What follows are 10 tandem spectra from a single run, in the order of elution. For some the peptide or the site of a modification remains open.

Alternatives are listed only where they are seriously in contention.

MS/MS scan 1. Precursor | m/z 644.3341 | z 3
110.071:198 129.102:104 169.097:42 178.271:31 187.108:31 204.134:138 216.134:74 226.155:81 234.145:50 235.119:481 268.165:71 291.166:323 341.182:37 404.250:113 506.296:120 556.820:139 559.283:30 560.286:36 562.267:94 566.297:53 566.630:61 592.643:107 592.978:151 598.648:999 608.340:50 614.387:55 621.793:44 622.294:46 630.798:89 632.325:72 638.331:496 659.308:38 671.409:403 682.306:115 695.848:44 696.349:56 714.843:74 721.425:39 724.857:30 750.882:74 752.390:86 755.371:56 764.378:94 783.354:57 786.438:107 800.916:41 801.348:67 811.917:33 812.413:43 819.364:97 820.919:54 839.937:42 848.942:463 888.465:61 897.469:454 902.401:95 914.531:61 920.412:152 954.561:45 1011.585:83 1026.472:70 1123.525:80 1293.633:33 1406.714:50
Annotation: none made
Rank 1: no confident match
Measured neutral mass: 1929.980 Da

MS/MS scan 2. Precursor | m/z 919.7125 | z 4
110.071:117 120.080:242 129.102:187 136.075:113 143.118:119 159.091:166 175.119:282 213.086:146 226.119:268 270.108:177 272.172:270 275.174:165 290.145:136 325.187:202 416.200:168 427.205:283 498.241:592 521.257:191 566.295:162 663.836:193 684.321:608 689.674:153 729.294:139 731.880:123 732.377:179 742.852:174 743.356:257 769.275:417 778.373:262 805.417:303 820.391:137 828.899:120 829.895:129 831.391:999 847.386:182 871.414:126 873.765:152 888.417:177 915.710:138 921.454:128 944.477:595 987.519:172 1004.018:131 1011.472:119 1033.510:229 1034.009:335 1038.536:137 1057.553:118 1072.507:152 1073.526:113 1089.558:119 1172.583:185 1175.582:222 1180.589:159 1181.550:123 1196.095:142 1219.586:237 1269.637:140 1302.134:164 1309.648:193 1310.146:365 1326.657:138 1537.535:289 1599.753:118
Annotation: imm H at 110.071; imm F at 120.080; imm W at 159.091; y1 at 175.119; PD internal at 213.086; PQ internal at 226.119; DGP internal at 270.108; y2 at 290.145; PQV internal at 325.187; y6^2+ at 416.200; y3 at 427.205; y4 at 498.241; b5 at 566.295; y11^2+ at 663.836; y5 at 684.321; b12^2+ at 732.377; b7 at 778.373; y6 at 831.391; y16^2+ at 871.414; b24^3+ at 873.765; y7 at 944.477; y19^2+ at 1033.510; y19^2+ isotope at 1034.009; y8 at 1057.553; b19^2+ at 1089.558; y9 at 1172.583; b21^2+ at 1175.582; y10 at 1269.637; y11-NH3 at 1309.648; b24^2+ at 1310.146; y11 at 1326.657; y14 at 1599.753
Rank 1: VTVEHPDKLEEK[Carboxymethyl]FPQVAATGDGPDIIFWAHDR
Confidence in the match: unlikely
Could also be: VTVEHPDK[Carboxymethyl]LEEKFPQVAATGDGPDIIFWAHDR [unlikely]
Measured neutral mass: 3674.821 Da

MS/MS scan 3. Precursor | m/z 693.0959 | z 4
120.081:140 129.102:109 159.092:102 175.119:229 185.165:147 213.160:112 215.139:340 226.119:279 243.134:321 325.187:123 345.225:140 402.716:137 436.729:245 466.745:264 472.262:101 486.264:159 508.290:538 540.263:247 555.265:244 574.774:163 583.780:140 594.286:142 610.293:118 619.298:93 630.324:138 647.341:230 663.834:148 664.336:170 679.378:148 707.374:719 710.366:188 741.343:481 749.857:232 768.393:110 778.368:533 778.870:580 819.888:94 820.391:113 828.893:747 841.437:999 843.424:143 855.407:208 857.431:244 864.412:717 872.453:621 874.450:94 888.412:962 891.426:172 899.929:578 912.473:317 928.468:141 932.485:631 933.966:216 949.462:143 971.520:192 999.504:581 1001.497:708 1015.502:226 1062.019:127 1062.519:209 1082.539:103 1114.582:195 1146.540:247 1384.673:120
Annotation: imm F at 120.081; imm W at 159.092; y1 at 175.119; a2 at 215.139; PQ internal at 226.119; b2 at 243.134; PQV internal at 325.187; b7^2+ at 436.729; b8^2+ at 486.264; y4 at 555.265; b5 at 647.341; y10^2+ at 663.834; y10^2+ isotope at 664.336; y5 at 741.343; y12^2+ at 749.857; y13^2+ at 778.368; y13^2+ isotope at 778.870; b16-NH3^2+ at 819.888; b16-NH3^2+ isotope at 820.391; y14^2+ at 828.893; y15-H2O^2+ at 855.407; y15^2+ at 864.412; b7 at 872.453; y6 at 888.412; y16^2+ at 899.929; b18-H2O^2+ at 932.485; y17^2+ at 949.462; b8 at 971.520; y7 at 1001.497; y19^2+ at 1062.019; y19^2+ isotope at 1062.519; y8 at 1114.582
Rank 1: LEEKFPQVAATGDGPDIIFWAH[Carbamidomethyl]DR
Confidence in the match: possible
Could also be: LEEKFPQVAATGDGPDIIFWAHD[Carbamidomethyl]R [unlikely]
Measured neutral mass: 2768.354 Da

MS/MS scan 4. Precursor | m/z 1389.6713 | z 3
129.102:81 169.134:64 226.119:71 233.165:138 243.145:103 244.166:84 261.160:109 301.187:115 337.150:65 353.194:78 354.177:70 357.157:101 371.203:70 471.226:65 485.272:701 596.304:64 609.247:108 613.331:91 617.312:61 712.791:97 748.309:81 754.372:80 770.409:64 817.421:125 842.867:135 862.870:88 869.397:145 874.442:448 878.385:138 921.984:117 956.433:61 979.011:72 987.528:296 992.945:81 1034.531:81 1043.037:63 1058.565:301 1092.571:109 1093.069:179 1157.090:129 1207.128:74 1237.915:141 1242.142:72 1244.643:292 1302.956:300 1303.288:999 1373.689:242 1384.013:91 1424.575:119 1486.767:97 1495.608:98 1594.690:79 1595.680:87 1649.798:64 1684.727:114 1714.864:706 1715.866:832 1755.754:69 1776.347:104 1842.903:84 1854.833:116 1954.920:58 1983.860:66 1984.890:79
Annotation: y1-H2O at 129.102; QP internal at 226.119; a2 at 233.165; NK internal at 243.145; y2 at 244.166; b2 at 261.160; y3 at 301.187; PVC[Carbamidomethyl] internal at 357.157; QNK internal at 371.203; PMIE internal at 471.226; y5 at 485.272; y6-NH3 at 596.304; PVC[Carbamidomethyl]HD internal at 609.247; y6 at 613.331; b5 at 617.312; b6 at 754.372; y8 at 817.421; b15^2+ at 842.867; b7 at 869.397; y9 at 874.442; b16^2+ at 878.385; y17^2+ at 921.984; b8 at 956.433; y18^2+ at 979.011; y10 at 987.528; y19^2+ at 1043.037; y11 at 1058.565; y20^2+ at 1092.571; y20^2+ isotope at 1093.069; y21^2+ at 1157.090; y23^2+ at 1242.142; y12 at 1244.643; y36^3+ at 1302.956; y36^3+ isotope at 1303.288; y13 at 1373.689; y14 at 1486.767; y31^2+ at 1649.798; b15 at 1684.727; y16 at 1714.864; y16 isotope at 1715.866; b16 at 1755.754; b17 at 1854.833; b18 at 1983.860
Rank 1: LFPVC[Carbamidomethyl]HDSDE[Dehydrated]SDTAKAVEVQNKPMIEWALGGFQPSGPK
Confidence in the match: unlikely
Could also be: LFPVC[Carbamidomethyl]HDSD[Dehydrated]ESDTAKAVEVQNKPMIEWALGGFQPSGPK [unlikely]; LFPVC[Carbamidomethyl]HDSDESD[Dehydrated]TAKAVEVQNKPMIEWALGGFQPSGPK [unlikely]; LFPVC[Carbamidomethyl]HDSDES[Dehydrated]DTAKAVEVQNKPMIEWALGGFQPSGPK [unlikely]
Measured neutral mass: 4165.992 Da

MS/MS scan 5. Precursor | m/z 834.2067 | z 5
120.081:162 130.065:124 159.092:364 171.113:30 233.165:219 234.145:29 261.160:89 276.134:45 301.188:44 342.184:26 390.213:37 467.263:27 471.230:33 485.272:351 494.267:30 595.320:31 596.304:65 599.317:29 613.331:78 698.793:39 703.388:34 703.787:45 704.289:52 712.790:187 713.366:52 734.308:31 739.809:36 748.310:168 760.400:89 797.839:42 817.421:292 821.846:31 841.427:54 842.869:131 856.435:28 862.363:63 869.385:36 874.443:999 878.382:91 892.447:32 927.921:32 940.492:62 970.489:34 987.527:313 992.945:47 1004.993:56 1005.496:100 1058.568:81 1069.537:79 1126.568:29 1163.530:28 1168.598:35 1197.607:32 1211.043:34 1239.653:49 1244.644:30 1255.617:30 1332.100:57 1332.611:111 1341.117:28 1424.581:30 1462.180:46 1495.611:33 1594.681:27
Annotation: imm F at 120.081; imm W at 159.092; AV internal at 171.113; a2 at 233.165; b2 at 261.160; FQ internal at 276.134; y3 at 301.188; PMI internal at 342.184; y5-H2O at 467.263; PMIE internal at 471.230; y5 at 485.272; y10^2+ at 494.267; y6-H2O at 595.320; y6-NH3 at 596.304; y6 at 613.331; y7 at 760.400; y8 at 817.421; b15^2+ at 842.869; y9-H2O at 856.435; y9 at 874.443; b16^2+ at 878.382; b17^2+ at 927.921; y10 at 987.527; y11 at 1058.568; y12 at 1244.644; b24-NH3^2+ at 1332.611; b24^2+ at 1341.117; b26^2+ at 1462.180
Rank 1: LFPVC[Carbamidomethyl]HDSDE[Dehydrated]SDTAKAVEVQNKPMIEWALGGFQPSGPK
Confidence in the match: unlikely
Could also be: LFPVC[Carbamidomethyl]HDSD[Dehydrated]ESDTAKAVEVQNKPMIEWALGGFQPSGPK [unlikely]; LFPVC[Carbamidomethyl]HDSDESD[Dehydrated]TAKAVEVQNKPMIEWALGGFQPSGPK [unlikely]; LFPVC[Carbamidomethyl]HDS[Dehydrated]DESDTAKAVEVQNKPMIEWALGGFQPSGPK [unlikely]
Measured neutral mass: 4165.997 Da

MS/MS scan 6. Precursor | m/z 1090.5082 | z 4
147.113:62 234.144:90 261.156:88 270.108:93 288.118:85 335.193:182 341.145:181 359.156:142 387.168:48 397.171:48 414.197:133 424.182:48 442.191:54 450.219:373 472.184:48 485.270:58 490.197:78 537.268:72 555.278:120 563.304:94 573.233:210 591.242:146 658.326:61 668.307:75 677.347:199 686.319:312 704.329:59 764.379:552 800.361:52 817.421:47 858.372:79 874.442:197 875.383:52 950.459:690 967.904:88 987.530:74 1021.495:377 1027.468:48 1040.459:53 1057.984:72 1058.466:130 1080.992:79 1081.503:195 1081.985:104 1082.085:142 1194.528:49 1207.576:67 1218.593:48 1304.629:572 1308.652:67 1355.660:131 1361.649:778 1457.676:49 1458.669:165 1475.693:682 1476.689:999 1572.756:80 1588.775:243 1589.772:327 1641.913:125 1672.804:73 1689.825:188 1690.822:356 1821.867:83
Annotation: y1 at 147.113; y2 at 234.144; ADT-H2O internal at 270.108; ADT internal at 288.118; y3 at 335.193; GETA internal at 359.156; y4 at 450.219; y5 at 563.304; y6 at 677.347; y7 at 764.379; y8 at 950.459; y9 at 1021.495; b19-NH3^2+ at 1081.985; y10 at 1207.576; y11 at 1304.629; y25^2+ at 1355.660; y12 at 1361.649; y13-H2O at 1457.676; y13-NH3 at 1458.669; y13 at 1475.693; y13 isotope at 1476.689; y14 at 1588.775; y14 isotope at 1589.772; y15-NH3 at 1672.804; y15 at 1689.825; y15 isotope at 1690.822
Rank 1: NK[Acetyl]HM[Oxidation]NADTDYSIAEAAFNKGETAMTINGPWAWSNIDTSK isolated at M+1
Confidence in the match: possible
Could also be: NKHM[Oxidation]NADTDYSIAEAAFNK[Acetyl]GETAMTINGPWAWSNIDTSK isolated at M+1 [unlikely]; NKHMNADTDYSIAEAAFNK[Acetyl]GETAM[Oxidation]TINGPWAWSNIDTSK isolated at M+1 [unlikely]; [Acetyl]-NKHM[Oxidation]NADTDYSIAEAAFNKGETAMTINGPWAWSNIDTSK isolated at M+1 [unlikely]
Measured neutral mass: 4358.004 Da (M+1 peak)

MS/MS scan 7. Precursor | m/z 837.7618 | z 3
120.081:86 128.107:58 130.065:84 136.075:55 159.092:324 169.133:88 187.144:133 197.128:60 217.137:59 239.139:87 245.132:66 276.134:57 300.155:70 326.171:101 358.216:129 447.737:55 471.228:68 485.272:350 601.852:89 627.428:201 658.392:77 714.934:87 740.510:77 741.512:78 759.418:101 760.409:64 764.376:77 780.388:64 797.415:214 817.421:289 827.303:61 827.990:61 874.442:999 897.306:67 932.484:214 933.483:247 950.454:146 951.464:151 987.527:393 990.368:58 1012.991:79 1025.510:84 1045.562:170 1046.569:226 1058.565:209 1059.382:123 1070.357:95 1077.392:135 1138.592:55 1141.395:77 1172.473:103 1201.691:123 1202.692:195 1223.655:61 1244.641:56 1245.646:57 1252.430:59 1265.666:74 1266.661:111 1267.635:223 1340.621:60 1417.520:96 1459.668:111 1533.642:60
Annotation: imm F at 120.081; imm W at 159.092; MI-CO internal at 217.137; MI internal at 245.132; FQ internal at 276.134; b3 at 300.155; b8^2+ at 447.737; PMIE internal at 471.228; y5 at 485.272; b7-NH3 at 780.388; b7 at 797.415; y8 at 817.421; y9 at 874.442; y10 at 987.527; b9 at 1025.510; y11 at 1058.565; b10 at 1138.592; y12 at 1244.641; y12 isotope at 1245.646; b11 at 1267.635
Rank 1: AVEVQNK[Formyl]PMIEWALGGFQPSGPK
Confidence in the match: probable
Calculated monoisotopic mass: 2510.2628 Da
Bond coverage: 11 of 22
Organism: Homo sapiens
Measured neutral mass: 2510.264 Da
Residues whose order the peaks leave open: A1-E3, V4-K7, G16-Q18, P19-K23

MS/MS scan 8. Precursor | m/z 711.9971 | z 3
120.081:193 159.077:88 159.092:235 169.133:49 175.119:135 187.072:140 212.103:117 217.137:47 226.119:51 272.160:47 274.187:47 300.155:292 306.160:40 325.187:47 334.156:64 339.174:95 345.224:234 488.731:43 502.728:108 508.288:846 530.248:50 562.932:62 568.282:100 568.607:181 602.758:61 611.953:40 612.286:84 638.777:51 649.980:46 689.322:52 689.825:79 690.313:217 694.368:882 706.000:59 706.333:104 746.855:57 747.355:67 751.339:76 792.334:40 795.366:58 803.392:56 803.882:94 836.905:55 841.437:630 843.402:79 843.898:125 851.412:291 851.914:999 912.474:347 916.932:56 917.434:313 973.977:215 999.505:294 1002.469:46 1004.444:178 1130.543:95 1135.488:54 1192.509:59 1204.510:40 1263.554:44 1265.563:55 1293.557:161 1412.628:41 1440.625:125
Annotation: none made
Rank 1: none found
Measured neutral mass: 2132.969 Da

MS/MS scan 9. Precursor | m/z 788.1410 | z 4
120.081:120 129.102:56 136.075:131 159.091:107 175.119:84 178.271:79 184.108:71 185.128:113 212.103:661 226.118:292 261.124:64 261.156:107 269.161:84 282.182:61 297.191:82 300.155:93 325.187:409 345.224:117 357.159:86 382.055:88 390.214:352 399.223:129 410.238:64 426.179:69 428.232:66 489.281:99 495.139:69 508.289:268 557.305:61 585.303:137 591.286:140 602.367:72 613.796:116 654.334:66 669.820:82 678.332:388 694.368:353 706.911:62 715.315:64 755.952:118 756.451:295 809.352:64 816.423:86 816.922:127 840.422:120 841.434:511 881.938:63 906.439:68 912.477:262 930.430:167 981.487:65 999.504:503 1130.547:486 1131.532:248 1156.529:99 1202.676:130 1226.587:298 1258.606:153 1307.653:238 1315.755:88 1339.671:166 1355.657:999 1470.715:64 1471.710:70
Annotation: imm F at 120.081; imm Y at 136.075; imm W at 159.091; y1 at 175.119; PN-CO internal at 184.108; b2 at 185.128; PN internal at 212.103; PQ internal at 226.118; PNI internal at 325.187; y3 at 345.224; PQM internal at 357.159; KGE[Dehydrated]I internal at 410.238; y4 at 508.289; b12^2+ at 613.796; y11-NH3^2+ at 669.820; y11^2+ at 678.332; y5 at 694.368; y14^2+ at 840.422; y6 at 841.434; y7 at 912.477; b9 at 930.430; y8-H2O at 981.487; y8 at 999.504; y9 at 1130.547; b12 at 1226.587; y10 at 1258.606; b13 at 1339.671; y11 at 1355.657; b14 at 1470.715; b14 isotope at 1471.710
Rank 1: IAATMENAQKGE[Dehydrated]IMPNIPQMSAFWYAVR
Confidence in the match: possible
Could also be: IAATME[Dehydrated]NAQKGEIMPNIPQMSAFWYAVR [unlikely]; IAAT[Dehydrated]MENAQKGEIMPNIPQMSAFWYAVR [unlikely]
Organism: Escherichia coli
Measured neutral mass: 3148.535 Da

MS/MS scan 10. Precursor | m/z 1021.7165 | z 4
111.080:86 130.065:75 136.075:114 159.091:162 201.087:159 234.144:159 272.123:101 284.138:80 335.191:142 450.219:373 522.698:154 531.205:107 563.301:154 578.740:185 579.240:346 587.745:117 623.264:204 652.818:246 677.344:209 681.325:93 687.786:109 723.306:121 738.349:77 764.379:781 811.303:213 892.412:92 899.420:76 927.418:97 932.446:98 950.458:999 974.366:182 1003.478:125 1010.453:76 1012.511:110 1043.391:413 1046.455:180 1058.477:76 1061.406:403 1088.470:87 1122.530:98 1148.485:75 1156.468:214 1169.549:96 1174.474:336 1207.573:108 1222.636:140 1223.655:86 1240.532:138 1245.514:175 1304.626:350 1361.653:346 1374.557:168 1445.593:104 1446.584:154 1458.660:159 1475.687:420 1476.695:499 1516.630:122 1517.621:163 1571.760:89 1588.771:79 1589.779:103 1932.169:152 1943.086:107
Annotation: none made
Rank 1: not identified
Measured neutral mass: 4082.837 Da

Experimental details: This one is from Homo sapiens. Cross-linking mass spectrometry of recombinant DNMT3A1 (residues 1-427) bound to H3Kc36me2-modified nucleosomes, to map the interfaces between the methyltransferase and the nucleosome. All runs come from one cross-linked complex and are repeat injections or replicates, with no condition groups. Sample details: material: recombinant DNMT3A1 (1-427) in complex with H3Kc36me2 nucleosomes; treatment: EDC/sulfo-NHS cross-linking; extract: gel bands above DNMT3A1 1-427, tryptic digest. Enzymatic digestion was performed using trypsin. The data come from Orbitrap Fusion Lumos.